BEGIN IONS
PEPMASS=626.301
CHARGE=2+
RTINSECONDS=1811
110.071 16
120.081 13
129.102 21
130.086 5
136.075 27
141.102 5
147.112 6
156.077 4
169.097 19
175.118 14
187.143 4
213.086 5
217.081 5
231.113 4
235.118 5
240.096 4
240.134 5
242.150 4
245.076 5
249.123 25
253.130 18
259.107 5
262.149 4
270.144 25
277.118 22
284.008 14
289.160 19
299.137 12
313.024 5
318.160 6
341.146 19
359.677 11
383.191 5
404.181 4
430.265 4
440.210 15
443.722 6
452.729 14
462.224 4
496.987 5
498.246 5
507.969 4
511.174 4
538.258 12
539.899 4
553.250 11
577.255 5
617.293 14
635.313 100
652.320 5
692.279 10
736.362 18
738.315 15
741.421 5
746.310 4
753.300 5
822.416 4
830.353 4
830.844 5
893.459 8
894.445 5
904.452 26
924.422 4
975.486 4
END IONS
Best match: EFAPATPPSTPH
ID confidence: near certain, 99%
Mods: none
Elemental formula: C57H82N14O18
Backbone bonds with an ion: 7 of 11
Taxon: Homo sapiens
Precursor neutral mass: 1250.587 Da
Order not shown by the fragments: E1-F2, P4-A5, P8-T10
Interpreted peaks:
y_6: 635.313
y_9: 904.452
int PAT: 270.144
a_2: 249.123
b_2: 277.118
int AP: 169.097
y_2: 253.130
y_7: 736.362
immonium H: 110.071
y_9++: 452.729
b_6: 617.293
immonium F: 120.081
y_5: 538.258
y_7-H2O++: 359.677
y_9-H2O++: 443.722
y_6++: 318.160
int AP-CO: 141.102
int TPPS: 383.191
y_2-H2O: 235.118
int APA: 240.134
b_2-H2O: 259.107
y_1: 156.077
y_10: 975.486

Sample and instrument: The sample analysed here came from Homo sapiens. Ions fragmented via HCD.